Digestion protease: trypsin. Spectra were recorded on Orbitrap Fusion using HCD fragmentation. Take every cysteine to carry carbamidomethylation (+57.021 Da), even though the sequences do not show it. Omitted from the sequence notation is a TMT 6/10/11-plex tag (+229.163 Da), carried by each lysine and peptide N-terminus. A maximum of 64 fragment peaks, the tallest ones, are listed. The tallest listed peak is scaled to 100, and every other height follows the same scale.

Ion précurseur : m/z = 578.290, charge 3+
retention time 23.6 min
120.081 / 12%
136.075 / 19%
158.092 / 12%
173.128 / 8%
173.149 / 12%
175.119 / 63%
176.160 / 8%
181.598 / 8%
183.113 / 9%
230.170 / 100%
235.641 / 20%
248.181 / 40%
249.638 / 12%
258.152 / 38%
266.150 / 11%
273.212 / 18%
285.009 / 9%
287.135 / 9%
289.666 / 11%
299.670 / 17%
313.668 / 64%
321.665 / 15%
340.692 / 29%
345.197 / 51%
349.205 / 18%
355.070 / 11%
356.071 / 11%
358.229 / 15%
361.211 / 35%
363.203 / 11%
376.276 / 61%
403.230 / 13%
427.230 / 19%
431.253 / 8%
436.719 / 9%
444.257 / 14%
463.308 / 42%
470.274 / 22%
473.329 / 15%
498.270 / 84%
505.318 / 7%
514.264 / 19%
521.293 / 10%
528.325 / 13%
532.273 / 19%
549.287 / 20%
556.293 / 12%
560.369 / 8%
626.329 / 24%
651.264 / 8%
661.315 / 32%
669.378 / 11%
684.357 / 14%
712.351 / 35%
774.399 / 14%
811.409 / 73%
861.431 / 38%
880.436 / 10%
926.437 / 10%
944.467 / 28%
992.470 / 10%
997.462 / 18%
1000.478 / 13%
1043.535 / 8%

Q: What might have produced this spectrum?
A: MHQVM[+15.9949]SIEEVER (0.99)

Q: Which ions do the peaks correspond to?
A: y1-NH3+ (158.092) | y1+ (175.119) | cleaved tag (230.170) | b2++ (249.638) | y2-NH3+ (287.135) | b3++ (313.668) | b1+ (361.211) | b4++ (363.203) | y3+ (403.230) | b5++ (436.719) | a2+ (470.274) | b2+ (498.270) | y4-H2O+ (514.264) | y4+ (532.273) | b3+ (626.329) | y5+ (661.315) | y6+ (774.399) | y7+ (861.431) | y8-CH4SO+ (944.467) | y9-CH4SO+ (1043.535)

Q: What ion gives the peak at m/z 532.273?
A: m/z 532.273 is identified as y4+, representing the last 4 residues (EVER), charge 1+.

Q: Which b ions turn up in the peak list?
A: b1, b2, b3, b4 and b5.